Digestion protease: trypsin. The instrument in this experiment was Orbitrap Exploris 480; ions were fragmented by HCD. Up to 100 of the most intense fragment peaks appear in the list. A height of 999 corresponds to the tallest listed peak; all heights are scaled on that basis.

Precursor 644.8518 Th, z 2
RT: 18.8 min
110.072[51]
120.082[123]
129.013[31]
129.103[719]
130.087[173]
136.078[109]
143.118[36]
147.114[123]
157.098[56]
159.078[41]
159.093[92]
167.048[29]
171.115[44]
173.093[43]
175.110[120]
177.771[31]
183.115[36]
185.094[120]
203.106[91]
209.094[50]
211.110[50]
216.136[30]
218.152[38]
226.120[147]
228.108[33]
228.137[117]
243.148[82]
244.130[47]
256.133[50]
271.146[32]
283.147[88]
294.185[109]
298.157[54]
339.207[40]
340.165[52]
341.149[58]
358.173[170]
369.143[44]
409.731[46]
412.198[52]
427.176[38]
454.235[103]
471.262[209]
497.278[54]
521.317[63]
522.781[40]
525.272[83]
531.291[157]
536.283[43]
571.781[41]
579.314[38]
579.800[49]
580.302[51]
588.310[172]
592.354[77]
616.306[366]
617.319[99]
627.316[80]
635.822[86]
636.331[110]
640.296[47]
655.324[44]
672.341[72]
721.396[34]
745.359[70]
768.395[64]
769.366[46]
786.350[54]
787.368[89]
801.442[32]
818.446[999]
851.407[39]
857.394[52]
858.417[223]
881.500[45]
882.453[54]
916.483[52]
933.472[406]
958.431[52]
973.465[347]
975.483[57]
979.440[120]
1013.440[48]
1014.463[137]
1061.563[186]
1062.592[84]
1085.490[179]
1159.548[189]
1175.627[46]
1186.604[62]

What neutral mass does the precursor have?
Result 1287.689 Da; calc: (m/z − 1.00728) × 2.

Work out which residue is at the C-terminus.
K (lysine).

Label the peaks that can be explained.
147.11 (y1), 294.19 (y2), 521.32 (y4), 592.35 (y5), 721.40 (y6), 818.45 (y7), 409.73 (y7++), 933.47 (y8), 1061.56 (y9), 531.29 (y9++), 1175.63 (y10), 588.31 (y10++), 228.14 (b2), 471.26 (b4), 768.40 (b7), 882.45 (b8), 129.10 (y1-H2O), 130.09 (y1-NH3), 522.78 (y9-NH3++), 579.31 (y10-H2O++), 579.80 (y10-NH3++), 211.11 (b2-NH3), 339.21 (b3-NH3), 454.24 (b4-NH3), 636.33 (parent-NH3++), 358.17 (internal NKD), 525.27 (internal PEANI), 672.34 (internal PEANIF), 120.08 (F immonium), 580.30 (y10-NH3++ isotope)

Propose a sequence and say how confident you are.
INKDPEANIFK
Match confidence: 0.99
Other possibilities: nothing close

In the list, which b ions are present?
b2, b4, b7 and b8.